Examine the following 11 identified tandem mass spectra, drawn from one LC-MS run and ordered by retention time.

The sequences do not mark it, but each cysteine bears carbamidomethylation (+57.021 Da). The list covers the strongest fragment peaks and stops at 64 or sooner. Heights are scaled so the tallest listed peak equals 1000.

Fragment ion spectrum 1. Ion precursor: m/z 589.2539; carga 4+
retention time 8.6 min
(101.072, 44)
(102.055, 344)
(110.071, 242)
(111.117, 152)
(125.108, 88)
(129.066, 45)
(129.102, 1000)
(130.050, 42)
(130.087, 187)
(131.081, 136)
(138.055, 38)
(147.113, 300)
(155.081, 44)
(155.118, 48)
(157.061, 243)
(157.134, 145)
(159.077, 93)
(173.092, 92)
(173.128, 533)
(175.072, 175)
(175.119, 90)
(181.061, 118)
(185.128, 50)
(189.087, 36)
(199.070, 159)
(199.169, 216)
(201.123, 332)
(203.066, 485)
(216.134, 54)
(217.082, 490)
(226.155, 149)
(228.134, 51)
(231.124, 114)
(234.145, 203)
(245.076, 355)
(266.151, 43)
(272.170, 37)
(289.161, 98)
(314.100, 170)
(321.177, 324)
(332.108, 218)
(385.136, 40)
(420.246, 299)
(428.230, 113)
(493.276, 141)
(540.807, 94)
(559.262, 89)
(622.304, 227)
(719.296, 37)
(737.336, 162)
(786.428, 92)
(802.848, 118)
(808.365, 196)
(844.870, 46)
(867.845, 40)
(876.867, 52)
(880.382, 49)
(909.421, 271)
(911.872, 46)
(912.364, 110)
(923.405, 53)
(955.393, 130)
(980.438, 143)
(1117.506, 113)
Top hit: LSDESAM(ox)DEDKHATADSDVSSK
Estimated probability: 99%
Also possible: none close
Assigned peaks:
  102.055 E immonium
  110.071 H immonium
  129.102 y1-H2O
  130.087 y1-NH3
  147.113 y1
  173.128 a2
  201.123 b2
  216.134 y2-H2O
  234.145 y2
  314.100 internal SDE-H2O
  321.177 y3
  332.108 internal SDE
  420.246 y4
  559.262 y11++
  622.304 y6
  737.336 y7
  802.848 y15++
  808.365 y8
  867.845 y16-NH3++
  909.421 y9
  923.405 y18-CH4SO++
  955.393 y18++
  980.438 y10
  1117.506 y11

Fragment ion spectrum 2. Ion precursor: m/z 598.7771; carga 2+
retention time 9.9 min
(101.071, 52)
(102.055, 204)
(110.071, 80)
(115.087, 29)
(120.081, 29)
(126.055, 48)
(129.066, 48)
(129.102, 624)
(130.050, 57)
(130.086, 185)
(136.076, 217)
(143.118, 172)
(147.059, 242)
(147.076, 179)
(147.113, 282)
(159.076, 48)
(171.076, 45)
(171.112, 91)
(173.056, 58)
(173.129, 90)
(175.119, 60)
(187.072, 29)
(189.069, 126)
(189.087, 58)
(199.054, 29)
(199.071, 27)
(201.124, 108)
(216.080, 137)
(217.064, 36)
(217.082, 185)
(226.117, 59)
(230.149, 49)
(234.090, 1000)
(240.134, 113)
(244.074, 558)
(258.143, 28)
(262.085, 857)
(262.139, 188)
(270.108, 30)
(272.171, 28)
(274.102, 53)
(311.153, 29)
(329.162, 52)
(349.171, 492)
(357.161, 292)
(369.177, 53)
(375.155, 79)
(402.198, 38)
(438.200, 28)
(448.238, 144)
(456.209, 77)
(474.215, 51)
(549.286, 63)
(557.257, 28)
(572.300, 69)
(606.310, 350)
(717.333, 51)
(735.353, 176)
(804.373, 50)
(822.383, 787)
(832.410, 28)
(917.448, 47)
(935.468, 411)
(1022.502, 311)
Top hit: (carb)-MSISEGTVSDK
Estimated probability: 99%
Also possible: none close
Assigned peaks:
  102.055 E immonium
  129.102 y1-H2O
  130.086 y1-NH3
  147.059 a1
  147.113 y1
  159.076 internal GT
  173.129 internal SI-CO
  187.072 internal EG
  189.087 internal SE-CO
  199.071 internal SE-H2O
  201.124 internal SI
  217.082 internal SE
  234.090 a2
  240.134 internal GTV-H2O
  244.074 b2-H2O
  258.143 internal GTV
  262.085 b2
  262.139 y2
  274.102 internal SEG
  349.171 y3
  357.161 b3-H2O
  448.238 y4
  549.286 y5
  606.310 y6
  735.353 y7
  804.373 y8-H2O
  822.383 y8
  917.448 y9-H2O
  935.468 y9
  1022.502 y10

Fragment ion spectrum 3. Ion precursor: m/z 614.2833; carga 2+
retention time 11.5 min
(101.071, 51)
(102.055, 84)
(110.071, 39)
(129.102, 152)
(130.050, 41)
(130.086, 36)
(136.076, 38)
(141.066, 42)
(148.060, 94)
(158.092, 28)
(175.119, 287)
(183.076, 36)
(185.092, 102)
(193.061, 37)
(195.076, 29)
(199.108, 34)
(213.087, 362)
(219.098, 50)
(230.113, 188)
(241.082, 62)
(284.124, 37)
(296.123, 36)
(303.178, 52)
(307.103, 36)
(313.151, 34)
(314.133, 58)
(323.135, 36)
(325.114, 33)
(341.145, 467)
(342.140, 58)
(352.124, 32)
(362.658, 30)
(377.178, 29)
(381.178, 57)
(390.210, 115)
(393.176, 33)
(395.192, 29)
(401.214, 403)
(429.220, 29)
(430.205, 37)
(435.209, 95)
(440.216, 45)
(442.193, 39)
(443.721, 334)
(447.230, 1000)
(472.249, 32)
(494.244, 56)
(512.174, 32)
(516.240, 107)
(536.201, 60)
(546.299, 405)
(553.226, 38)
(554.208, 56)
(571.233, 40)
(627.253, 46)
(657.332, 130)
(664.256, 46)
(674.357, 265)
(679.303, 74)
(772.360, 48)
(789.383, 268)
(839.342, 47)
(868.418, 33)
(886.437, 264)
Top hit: (pyro)-QETPDQVGSQR
Estimated probability: 99%
Also possible: none close
Assigned peaks:
  101.071 Q immonium
  102.055 E immonium
  158.092 y1-NH3
  175.119 y1
  199.108 internal TP
  213.087 a2
  241.082 b2
  303.178 y2
  314.133 a3
  341.145 internal PDQ
  390.210 y3
  395.192 y7++
  429.220 y4-H2O
  430.205 y4-NH3
  435.209 y8-NH3++
  440.216 internal PDQV
  442.193 internal TPDQ
  443.721 y8++
  447.230 y4
  494.244 y9++
  536.201 b5-H2O
  546.299 y5
  554.208 b5
  657.332 y6-NH3
  664.256 b6-H2O
  674.357 y6
  772.360 y7-NH3
  789.383 y7
  868.418 y8-H2O
  886.437 y8

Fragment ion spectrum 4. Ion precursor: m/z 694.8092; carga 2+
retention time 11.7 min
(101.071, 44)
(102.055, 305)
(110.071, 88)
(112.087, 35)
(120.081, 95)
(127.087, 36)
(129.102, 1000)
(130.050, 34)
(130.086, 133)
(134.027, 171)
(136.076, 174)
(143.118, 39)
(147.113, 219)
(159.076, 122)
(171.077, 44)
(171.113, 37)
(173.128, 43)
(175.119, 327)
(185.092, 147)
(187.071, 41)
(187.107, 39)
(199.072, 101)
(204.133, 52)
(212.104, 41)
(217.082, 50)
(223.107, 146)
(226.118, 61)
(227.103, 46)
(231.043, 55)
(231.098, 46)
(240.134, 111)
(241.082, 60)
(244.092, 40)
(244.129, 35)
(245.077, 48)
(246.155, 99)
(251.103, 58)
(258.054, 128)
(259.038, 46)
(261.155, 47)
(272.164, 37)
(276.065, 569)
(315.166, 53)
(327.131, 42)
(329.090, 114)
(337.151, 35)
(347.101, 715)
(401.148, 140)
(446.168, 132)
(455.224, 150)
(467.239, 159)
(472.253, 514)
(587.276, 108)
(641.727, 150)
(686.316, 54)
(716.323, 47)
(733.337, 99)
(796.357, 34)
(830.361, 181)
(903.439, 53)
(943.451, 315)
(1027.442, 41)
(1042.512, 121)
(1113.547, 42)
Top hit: CN(deam)AVINEDPNNK
Estimated probability: 99%
Also possible: none close
Assigned peaks:
  102.055 E immonium
  129.102 y1-H2O
  130.086 y1-NH3
  143.118 internal AV-CO
  147.113 y1
  159.076 internal N(deam)A-CO
  171.113 internal AV
  187.071 internal N(deam)A
  212.104 internal PN
  217.082 internal ED-CO
  244.092 internal NE
  244.129 y2-NH3
  245.077 internal ED
  258.054 b2-H2O
  259.038 b2-NH3
  261.155 y2
  276.065 b2
  327.131 internal DPN
  329.090 b3-H2O
  347.101 b3
  446.168 b4
  455.224 y4-NH3
  472.253 y4
  587.276 y5
  716.323 y6
  830.361 y7
  943.451 y8
  1042.512 y9
  1113.547 y10

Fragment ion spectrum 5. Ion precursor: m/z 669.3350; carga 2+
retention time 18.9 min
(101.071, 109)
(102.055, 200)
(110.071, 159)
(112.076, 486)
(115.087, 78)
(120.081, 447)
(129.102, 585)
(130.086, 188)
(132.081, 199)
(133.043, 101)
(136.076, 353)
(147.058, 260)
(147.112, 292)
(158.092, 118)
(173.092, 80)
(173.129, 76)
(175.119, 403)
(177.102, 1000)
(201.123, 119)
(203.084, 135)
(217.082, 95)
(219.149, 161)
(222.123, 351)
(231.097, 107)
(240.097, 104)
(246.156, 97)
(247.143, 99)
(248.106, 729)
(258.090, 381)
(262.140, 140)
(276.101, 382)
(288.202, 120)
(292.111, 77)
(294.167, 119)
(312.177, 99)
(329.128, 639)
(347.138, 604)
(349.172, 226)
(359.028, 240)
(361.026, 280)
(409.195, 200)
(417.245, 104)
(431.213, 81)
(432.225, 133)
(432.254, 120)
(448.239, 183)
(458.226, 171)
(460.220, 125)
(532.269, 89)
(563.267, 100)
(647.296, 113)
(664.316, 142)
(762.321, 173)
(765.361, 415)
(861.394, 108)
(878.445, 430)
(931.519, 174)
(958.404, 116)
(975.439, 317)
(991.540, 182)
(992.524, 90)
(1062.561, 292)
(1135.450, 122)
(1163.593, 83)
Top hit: (carb)-MTAILTTDVSDK
Estimated probability: 99%
Also possible: none close
Assigned peaks:
  129.102 y1-H2O
  130.086 y1-NH3
  147.058 a1
  147.112 y1
  173.092 internal TA
  217.082 internal TD
  248.106 a2
  258.090 b2-H2O
  262.140 y2
  276.101 b2
  329.128 b3-H2O
  347.138 b3
  349.172 y3
  431.213 y4-NH3
  432.225 a4
  448.239 y4
  460.220 b4
  563.267 y5
  664.316 y6
  765.361 y7
  878.445 y8
  991.540 y9
  1062.561 y10

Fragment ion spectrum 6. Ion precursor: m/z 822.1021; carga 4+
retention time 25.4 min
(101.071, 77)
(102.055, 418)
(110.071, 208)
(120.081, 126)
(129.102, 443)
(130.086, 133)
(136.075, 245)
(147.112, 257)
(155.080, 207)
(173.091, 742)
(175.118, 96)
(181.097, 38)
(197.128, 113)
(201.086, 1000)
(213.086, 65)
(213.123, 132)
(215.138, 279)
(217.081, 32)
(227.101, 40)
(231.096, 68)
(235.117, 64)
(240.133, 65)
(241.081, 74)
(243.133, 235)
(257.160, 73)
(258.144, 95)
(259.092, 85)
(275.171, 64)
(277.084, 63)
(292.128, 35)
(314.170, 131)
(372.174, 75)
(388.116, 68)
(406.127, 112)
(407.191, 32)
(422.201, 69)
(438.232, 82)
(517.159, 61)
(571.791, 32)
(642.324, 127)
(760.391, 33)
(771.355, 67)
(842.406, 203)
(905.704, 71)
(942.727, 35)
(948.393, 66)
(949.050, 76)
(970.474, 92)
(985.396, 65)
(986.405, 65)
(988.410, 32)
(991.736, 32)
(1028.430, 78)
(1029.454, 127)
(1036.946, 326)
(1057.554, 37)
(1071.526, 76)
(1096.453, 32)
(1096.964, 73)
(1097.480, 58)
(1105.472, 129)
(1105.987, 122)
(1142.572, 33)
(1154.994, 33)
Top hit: AELEEM(ox)EEVHPSDEEEEDATKAEGFYQK
Estimated probability: 99%
Also possible: none close
Assigned peaks:
  101.071 Q immonium
  102.055 E immonium
  110.071 H immonium
  120.081 F immonium
  129.102 y1-H2O
  130.086 y1-NH3
  136.075 Y immonium
  147.112 y1
  173.091 a2
  201.086 b2
  215.138 internal EL-CO
  231.096 internal EE-CO
  235.117 internal HP
  241.081 internal EE-H2O
  243.133 internal EL
  257.160 y2-H2O
  258.144 y2-NH3
  259.092 internal EE
  275.171 y2
  277.084 internal EM(ox)
  292.128 internal YQ
  314.170 b3
  372.174 internal ELE
  388.116 internal EEM(ox)-H2O
  406.127 internal EEM(ox)
  438.232 y3
  571.791 y10++
  642.324 y5
  771.355 y6
  842.406 y7
  948.393 y24+++
  988.410 y17++
  1028.430 y18-NH3++
  1036.946 y18++
  1071.526 y9
  1096.453 y19-H2O++
  1096.964 y19-NH3++
  1105.472 y19++
  1142.572 y10
  1154.994 y20++

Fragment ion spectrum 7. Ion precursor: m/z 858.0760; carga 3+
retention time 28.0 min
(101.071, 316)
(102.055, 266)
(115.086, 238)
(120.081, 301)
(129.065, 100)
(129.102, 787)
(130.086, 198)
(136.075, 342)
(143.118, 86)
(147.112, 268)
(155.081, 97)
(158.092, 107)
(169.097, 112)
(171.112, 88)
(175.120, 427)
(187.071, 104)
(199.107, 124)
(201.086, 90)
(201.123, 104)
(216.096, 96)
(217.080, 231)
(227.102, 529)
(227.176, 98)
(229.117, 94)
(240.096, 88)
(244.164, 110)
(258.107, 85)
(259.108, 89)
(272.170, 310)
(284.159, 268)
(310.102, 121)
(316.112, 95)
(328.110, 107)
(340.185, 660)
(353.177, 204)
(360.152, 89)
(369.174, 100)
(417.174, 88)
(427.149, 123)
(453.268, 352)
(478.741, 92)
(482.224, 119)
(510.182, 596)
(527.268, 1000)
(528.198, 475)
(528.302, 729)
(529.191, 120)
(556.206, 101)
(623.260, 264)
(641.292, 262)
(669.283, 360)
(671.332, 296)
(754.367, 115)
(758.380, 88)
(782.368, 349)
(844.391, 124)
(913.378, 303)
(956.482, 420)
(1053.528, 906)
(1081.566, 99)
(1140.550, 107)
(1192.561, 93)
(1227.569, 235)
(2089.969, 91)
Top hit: QAEDTISNASSQLSSPPTSPQSSPR
Estimated probability: 90%
Also possible: none close
Assigned peaks:
  101.071 a1
  102.055 E immonium
  158.092 y1-NH3
  175.120 y1
  272.170 y2
  316.112 internal AED
  360.152 internal SNAS
  369.174 internal SSPP
  427.149 b4-NH3
  478.741 y9++
  527.268 y10++
  528.198 b5-NH3
  758.380 y7
  913.378 b9-NH3
  956.482 y9
  1053.528 y10
  1140.550 y11

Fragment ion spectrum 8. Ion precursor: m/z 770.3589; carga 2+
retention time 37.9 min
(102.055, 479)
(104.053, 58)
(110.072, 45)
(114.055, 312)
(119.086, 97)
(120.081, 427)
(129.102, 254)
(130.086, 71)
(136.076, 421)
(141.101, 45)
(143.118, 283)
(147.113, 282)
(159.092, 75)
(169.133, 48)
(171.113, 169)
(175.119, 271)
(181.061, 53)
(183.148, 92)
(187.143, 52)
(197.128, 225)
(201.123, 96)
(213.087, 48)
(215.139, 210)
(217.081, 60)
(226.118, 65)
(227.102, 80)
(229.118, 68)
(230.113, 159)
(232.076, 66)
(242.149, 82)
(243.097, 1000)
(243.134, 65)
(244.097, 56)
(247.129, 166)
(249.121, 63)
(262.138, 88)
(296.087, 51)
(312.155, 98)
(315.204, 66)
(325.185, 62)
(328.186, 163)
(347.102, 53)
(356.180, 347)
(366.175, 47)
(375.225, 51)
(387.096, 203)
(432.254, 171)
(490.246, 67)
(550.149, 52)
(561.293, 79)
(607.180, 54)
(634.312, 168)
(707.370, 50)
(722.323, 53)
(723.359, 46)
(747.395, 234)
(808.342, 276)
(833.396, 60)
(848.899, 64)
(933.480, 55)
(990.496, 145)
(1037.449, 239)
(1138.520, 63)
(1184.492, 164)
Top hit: (ac)-AELFTQSCADLDK
Estimated probability: 90%
Also possible: none close
Assigned peaks:
  102.055 E immonium
  114.055 b1
  120.081 F immonium
  129.102 y1-H2O
  130.086 y1-NH3
  147.113 y1
  243.097 b2
  262.138 y2
  328.186 a3
  347.102 internal CAD
  356.180 b3
  375.225 y3
  490.246 y4
  561.293 y5
  808.342 y7
  1037.449 y9

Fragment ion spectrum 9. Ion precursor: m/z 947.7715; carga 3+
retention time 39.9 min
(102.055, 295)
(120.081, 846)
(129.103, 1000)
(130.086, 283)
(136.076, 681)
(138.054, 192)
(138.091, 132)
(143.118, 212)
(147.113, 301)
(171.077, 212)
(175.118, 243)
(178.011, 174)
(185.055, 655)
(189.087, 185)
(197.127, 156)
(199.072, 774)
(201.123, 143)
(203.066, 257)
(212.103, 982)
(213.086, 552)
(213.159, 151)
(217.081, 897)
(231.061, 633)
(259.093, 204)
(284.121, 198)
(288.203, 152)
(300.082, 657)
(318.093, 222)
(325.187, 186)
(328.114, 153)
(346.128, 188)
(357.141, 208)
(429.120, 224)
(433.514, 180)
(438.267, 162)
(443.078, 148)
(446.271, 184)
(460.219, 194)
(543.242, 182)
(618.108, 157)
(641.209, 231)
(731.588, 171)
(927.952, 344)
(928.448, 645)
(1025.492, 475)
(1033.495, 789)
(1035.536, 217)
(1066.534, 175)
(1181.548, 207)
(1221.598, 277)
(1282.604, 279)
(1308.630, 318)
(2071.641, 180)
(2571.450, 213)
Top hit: DDSEETVPNPFSQLTDQELEEYKK
Estimated probability: 90%
Also possible: none close
Assigned peaks:
  102.055 E immonium
  120.081 F immonium
  129.103 y1-H2O
  130.086 y1-NH3
  136.076 Y immonium
  147.113 y1
  203.066 a2
  231.061 b2
  300.082 b3-H2O
  318.093 b3
  429.120 b4-H2O
  438.267 y3
  927.952 y15++
  928.448 y15++ iso1
  1033.495 y17++
  1066.534 y8
  1181.548 y9
  1282.604 y10

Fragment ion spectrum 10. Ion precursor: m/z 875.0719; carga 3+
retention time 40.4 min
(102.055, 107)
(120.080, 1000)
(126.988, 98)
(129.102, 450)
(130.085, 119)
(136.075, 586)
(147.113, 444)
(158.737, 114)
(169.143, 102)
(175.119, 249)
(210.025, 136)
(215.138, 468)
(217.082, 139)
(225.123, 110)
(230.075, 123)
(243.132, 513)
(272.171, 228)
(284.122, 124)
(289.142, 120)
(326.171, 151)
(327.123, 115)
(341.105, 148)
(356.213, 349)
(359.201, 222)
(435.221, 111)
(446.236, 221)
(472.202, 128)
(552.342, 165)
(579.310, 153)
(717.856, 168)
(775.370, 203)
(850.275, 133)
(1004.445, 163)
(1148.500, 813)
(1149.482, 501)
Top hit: ELLLTLDDSFNDVGSDNSNQSSPR
Estimated probability: 90%
Also possible: none close
Assigned peaks:
  102.055 a1
  120.080 F immonium
  175.119 y1
  215.138 a2
  225.123 b2-H2O
  243.132 b2
  272.171 y2
  356.213 b3
  359.201 y3
  446.236 y4
  552.342 b5-H2O
  775.370 y7
  1004.445 y9
  1148.500 y11

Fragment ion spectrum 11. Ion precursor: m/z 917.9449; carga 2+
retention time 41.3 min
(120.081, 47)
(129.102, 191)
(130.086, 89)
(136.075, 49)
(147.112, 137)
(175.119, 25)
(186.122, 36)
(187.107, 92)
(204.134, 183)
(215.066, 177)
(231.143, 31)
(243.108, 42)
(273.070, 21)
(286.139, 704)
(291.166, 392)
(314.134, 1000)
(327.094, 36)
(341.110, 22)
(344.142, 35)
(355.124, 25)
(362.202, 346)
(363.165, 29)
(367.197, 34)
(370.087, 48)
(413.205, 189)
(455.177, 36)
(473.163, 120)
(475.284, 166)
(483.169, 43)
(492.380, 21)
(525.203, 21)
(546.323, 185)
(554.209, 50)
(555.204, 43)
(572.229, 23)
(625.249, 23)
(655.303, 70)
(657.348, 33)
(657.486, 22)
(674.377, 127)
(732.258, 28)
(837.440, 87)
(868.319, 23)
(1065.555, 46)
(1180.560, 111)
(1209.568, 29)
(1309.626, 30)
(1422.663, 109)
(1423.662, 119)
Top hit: (ac)-GDVVNQDDLYQALASGK
Estimated probability: 99%
Also possible: none close
Assigned peaks:
  129.102 y1-H2O
  130.086 y1-NH3
  136.075 Y immonium
  147.112 y1
  186.122 y2-H2O
  187.107 y2-NH3
  204.134 y2
  215.066 b2
  243.108 internal NQ
  286.139 a3
  291.166 y3
  314.134 b3
  344.142 internal DDL
  362.202 y4
  363.165 internal YQA
  413.205 b4
  473.163 internal NQDD
  475.284 y5
  546.323 y6
  655.303 b6
  657.348 y7-NH3
  674.377 y7
  837.440 y8
  1065.555 y10

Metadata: In terms of species, the sample is from Homo sapiens. Experimental condition: run type: fraction series; material: post-mortem brain tissue; clinical group: dementia; fraction: ERLIC fraction 17. Protease for the digest: trypsin. Which fragmentation method? HCD.